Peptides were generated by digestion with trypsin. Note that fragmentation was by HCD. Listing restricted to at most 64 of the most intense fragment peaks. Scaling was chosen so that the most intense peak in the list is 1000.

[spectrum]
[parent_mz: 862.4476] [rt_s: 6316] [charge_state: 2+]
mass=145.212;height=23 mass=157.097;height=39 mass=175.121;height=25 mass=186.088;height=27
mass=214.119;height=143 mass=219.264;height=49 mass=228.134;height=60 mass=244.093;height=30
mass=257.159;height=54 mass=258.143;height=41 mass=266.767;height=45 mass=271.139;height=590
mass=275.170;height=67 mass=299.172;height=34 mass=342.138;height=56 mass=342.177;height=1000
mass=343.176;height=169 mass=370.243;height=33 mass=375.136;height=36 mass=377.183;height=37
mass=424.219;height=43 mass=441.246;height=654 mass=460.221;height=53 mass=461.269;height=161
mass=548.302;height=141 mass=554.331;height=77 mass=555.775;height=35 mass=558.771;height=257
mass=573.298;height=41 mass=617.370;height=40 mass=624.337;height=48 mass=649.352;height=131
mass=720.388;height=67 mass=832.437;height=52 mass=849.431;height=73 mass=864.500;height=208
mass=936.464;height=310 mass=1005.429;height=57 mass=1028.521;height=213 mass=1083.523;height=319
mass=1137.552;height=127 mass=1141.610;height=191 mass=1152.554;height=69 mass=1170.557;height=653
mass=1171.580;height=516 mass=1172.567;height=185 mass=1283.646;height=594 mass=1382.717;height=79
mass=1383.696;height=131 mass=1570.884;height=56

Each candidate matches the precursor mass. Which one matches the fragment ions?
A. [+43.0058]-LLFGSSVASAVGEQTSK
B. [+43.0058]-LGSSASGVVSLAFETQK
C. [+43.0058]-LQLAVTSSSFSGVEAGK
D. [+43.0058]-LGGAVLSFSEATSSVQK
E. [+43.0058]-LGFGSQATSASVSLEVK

D.

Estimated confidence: very high
Fragment annotation: 157.097 (b(1)), 186.088 (int(GGA)), 214.119 (b(2)), 228.134 (int(VQ)), 257.159 (y(2)-H2O), 258.143 (y(2)-NH3), 271.139 (b(3)), 275.170 (y(2)), 342.177 (b(4)), 441.246 (b(5)), 460.221 (y(9)-NH3(2+)), 461.269 (y(4)), 548.302 (y(5)), 554.331 (b(6)), 649.352 (y(6)), 720.388 (y(7)), 849.431 (y(8)), 936.464 (y(9)), 1083.523 (y(10)), 1152.554 (y(11)-H2O), 1170.557 (y(11)), 1283.646 (y(12)), 1382.717 (y(13))